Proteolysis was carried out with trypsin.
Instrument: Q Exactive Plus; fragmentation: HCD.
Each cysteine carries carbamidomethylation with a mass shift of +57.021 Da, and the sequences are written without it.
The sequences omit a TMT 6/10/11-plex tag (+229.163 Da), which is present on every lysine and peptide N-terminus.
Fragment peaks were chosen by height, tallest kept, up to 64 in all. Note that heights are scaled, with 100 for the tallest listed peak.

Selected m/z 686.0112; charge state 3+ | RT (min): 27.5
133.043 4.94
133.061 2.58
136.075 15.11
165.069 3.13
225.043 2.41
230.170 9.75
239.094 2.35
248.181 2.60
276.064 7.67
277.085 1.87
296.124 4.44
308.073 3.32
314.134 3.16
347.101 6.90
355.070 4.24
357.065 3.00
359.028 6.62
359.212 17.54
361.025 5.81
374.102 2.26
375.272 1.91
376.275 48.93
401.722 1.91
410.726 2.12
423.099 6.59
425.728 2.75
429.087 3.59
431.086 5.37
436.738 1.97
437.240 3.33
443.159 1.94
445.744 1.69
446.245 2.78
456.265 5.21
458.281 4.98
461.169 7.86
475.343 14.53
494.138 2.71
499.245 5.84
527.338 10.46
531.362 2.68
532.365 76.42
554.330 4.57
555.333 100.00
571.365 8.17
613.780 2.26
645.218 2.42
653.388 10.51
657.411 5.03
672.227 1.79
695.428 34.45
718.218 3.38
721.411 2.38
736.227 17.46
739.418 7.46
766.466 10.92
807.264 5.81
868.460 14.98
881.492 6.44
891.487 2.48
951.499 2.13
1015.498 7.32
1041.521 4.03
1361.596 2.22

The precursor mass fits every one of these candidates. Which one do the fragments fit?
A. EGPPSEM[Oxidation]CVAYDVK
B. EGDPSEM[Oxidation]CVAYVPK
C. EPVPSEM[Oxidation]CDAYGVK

Candidate C: EPVPSEM[Oxidation]CDAYGVK.

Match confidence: 99%
What each peak is: b3+ (555.333); y3+ (532.365); y1+ (376.275); y4+ (695.428); b1+ (359.212); int. PSEM[Oxidation]CD (736.227); Imm-Y (136.075); b6+ (868.460); y2+ (475.343); y5+ (766.466); a3+ (527.338); intact tag (230.170); int. PSEM[Oxidation] (461.169); int. CD (276.064); b5+ (739.418); b7+ (1015.498); int. CDA (347.101); int. M[Oxidation]CD (423.099); y6+ (881.492); b2+ (456.265); Imm-C(cam) (133.043); int. PSE-H2O (296.124); y7+ (1041.521); int. M[Oxidation]C (308.073); int. PSE (314.134); int. M[Oxidation]CDA (494.138); b5-H2O+ (721.411); b10+ (1361.596); b7-CH4SO+ (951.499); int. EM[Oxidation] (277.085)